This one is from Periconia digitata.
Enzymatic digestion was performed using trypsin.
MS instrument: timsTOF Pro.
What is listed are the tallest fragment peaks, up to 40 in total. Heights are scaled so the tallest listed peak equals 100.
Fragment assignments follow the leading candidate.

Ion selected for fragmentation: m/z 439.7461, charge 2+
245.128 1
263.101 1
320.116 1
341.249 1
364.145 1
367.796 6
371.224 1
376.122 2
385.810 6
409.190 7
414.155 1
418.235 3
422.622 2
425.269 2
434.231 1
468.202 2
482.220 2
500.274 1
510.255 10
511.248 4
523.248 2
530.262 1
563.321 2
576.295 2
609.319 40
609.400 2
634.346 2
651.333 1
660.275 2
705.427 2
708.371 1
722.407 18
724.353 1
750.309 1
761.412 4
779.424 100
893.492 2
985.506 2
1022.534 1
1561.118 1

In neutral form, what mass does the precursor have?
First m/z − 1.00728, then × 2: 877.478 Da.

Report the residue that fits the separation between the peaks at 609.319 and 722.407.
The spacing comes out at 113.088. That corresponds to leucine or isoleucine (L/I), residue mass 113.084.

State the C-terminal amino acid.
K = lysine.

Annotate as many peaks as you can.
510.26 (y4) | 609.32 (y5 +V) | 722.41 (y6 +I) | 779.42 (y7 +G) | 761.41 (y7-H2O) | 263.10 (int(FD))

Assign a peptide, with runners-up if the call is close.
VGIVTFDK (95%)

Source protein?
Sec23/Sec24 family protein (PDIGIT_LOCUS8010, A0A9W4UEX1), residues 424 to 431.